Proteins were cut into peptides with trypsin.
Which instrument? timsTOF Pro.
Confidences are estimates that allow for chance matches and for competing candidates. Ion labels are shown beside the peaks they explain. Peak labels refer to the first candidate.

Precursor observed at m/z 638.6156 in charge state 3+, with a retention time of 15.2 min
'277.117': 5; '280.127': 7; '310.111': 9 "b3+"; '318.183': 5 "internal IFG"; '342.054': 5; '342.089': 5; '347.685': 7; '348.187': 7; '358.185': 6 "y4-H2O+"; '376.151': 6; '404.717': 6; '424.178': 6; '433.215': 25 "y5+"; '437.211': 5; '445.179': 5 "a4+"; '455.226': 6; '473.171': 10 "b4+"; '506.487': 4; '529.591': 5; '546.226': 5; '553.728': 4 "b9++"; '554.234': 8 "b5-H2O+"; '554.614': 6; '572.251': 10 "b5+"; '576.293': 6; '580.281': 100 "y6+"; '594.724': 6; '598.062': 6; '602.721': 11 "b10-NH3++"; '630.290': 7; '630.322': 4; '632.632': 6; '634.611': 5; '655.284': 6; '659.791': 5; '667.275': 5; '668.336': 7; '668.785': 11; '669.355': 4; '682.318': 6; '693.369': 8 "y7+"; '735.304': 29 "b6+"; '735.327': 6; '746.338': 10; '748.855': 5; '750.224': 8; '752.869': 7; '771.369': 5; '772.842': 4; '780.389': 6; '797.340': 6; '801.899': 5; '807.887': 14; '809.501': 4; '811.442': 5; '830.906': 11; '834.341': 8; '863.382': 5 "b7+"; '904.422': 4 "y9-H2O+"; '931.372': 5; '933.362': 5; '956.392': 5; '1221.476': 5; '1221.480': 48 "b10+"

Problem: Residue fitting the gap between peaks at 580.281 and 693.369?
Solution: It works out to 113.088, which fits leucine or isoleucine (L/I) (residue mass 113.084).

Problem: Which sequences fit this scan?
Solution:
1. DGHYVYQENDIFGSGGR | 0.99